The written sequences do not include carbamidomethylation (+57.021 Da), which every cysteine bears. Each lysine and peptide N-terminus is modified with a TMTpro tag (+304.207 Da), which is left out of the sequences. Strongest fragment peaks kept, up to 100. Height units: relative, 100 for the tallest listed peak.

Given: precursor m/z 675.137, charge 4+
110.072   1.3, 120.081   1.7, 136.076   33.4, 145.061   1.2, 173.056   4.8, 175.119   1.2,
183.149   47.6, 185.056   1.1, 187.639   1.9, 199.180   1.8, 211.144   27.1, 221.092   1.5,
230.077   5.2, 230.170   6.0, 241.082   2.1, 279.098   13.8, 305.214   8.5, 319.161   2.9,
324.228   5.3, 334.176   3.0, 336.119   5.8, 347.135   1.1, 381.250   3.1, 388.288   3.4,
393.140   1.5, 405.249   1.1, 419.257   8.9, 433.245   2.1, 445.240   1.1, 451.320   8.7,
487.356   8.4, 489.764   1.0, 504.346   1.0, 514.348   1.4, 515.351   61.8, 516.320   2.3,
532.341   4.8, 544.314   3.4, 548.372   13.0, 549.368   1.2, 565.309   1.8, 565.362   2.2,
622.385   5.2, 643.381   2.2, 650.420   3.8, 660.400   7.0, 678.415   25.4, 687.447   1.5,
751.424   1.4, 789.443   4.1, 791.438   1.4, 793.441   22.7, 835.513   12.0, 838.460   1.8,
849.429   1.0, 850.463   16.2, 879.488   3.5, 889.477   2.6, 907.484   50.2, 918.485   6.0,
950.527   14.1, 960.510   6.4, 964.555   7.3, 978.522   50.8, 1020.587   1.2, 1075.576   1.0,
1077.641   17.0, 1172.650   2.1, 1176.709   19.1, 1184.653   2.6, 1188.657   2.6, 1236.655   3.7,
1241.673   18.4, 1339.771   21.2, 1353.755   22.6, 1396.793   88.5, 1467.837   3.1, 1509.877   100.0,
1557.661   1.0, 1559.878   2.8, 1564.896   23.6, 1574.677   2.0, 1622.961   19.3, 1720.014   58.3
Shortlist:
* PLYDGGAPIIGYVIEMRPK [99%]
Modified residues: only the fixed ones; Explained intensity: 84%; Bonds covered: 16 of 18; Protein: Titin (TTN, A0A9F5I8Y1); Protein's organism: Python bivittatus; Precursor neutral mass: 2696.519 Da; Stretches of unproven order: P1-L2, M16-R17
Fragment matches: 451.320 -> y1 +K; 548.372 -> y2 +P; 835.513 -> y4 +MR; 964.555 -> y5 +E; 1077.641 -> y6 +I; 1176.709 -> y7 +V; 1339.771 -> y8 +Y; 1396.793 -> y9 +G; 1509.877 -> y10 +I; 1622.961 -> y11 +I; 1720.014 -> y12 +P; 515.351 -> b2 +PL; 678.415 -> b3 +Y; 793.441 -> b4 +D; 850.463 -> b5 +G; 907.484 -> b6 +G; 978.522 -> b7 +A; 1075.576 -> b8 +P; 1188.657 -> b9 +I; 687.447 -> y3-NH3; 660.400 -> b3-H2O; 889.477 -> b6-H2O; 960.510 -> b7-H2O; 487.356 -> a2; 650.420 -> a3; 879.488 -> a6; 950.527 -> a7; 145.061 -> internal DG-CO; 173.056 -> internal DG; 183.149 -> internal PI-CO; 211.144 -> internal PI; 221.092 -> internal GY; 230.077 -> internal DGG; 279.098 -> internal YD; 324.228 -> internal PII; 334.176 -> internal IGY; 336.119 -> internal YDG; 381.250 -> internal PIIG; 393.140 -> internal YDGG; 433.245 -> internal IGYV; 544.314 -> internal PIIGY; 643.381 -> internal PIIGYV; 136.076 -> imm. Y; 305.214 -> whole tag; 549.368 -> y2 iso1

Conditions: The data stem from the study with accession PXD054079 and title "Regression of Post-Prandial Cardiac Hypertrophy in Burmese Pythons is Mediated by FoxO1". The sample was obtained from Python bivittatus. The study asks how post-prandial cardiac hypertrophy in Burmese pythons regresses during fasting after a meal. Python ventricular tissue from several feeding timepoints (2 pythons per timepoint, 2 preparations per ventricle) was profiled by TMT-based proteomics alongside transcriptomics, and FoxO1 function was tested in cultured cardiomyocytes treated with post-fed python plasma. Sample details: material: heart ventricle tissue; mixed: pooled feeding timepoints (TMT multiplex). Proteolytic enzyme: trypsin. Instrument: Q Exactive HF-X. Peaks come from MaxQuant's processed lists, in which most multiply charged fragments are given as 1+.